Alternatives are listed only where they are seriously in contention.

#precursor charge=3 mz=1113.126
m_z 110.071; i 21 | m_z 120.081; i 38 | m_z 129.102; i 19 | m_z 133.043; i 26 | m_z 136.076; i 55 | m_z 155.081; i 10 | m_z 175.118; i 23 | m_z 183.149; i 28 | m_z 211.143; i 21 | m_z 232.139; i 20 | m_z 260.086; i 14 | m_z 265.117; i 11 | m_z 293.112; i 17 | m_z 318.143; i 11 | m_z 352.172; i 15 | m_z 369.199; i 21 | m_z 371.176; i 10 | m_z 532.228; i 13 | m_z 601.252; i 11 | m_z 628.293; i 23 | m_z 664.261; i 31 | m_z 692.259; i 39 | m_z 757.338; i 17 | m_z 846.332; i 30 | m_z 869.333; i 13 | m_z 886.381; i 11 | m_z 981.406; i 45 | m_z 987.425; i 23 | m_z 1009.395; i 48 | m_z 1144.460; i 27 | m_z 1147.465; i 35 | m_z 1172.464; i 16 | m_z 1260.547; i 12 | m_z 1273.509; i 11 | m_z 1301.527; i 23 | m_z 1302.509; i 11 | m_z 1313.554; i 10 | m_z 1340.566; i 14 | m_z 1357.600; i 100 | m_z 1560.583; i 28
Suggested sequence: RSQC(+57.02)C(+57.02)PGYYESGDFC(+57.02)IPLC(+57.02)TEEC(+57.02)VHGR, probability 99%
Mods: carbamidomethylation on C4, carbamidomethylation on C5, carbamidomethylation on C15, carbamidomethylation on C19 and carbamidomethylation on C23 | Monoisotopic mass: 3336.3515 Da | Bond coverage: 16 of 26 | Order not fixed by the main ion series: R1-C4, P6-G7, E10-D13, F14-I16, C23-V24
Labelled peaks: imm(H) = 110.071, imm(F) = 120.081, imm(C(cam)) = 133.043, imm(Y) = 136.076, int. PG = 155.081, y(1) = 175.118, int. IP-CO = 183.149, int. IP = 211.143, y(2) = 232.139, int. SGD = 260.086, int. YE-CO = 265.117, int. YE = 293.112, int. PGY = 318.143, y(3)-NH3 = 352.172, y(3) = 369.199, int. C(+57.02)IP = 371.176, b(4) = 532.228, y(5) = 628.293, a(5) = 664.261, b(5) = 692.259, y(6) = 757.338, b(7) = 846.332, y(7) = 886.381, a(8) = 981.406, y(8) = 987.425, b(8) = 1009.395, a(9) = 1144.460, y(9) = 1147.465, b(9) = 1172.464, y(10) = 1260.547, y(11)-NH3 = 1340.566, y(11) = 1357.600, b(13) = 1560.583

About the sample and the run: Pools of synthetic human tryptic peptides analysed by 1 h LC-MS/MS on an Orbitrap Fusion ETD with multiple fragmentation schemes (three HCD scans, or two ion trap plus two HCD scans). Recorded for this sample: run type: standard. MS2 fragmentation method: HCD. Material: synthetic peptides.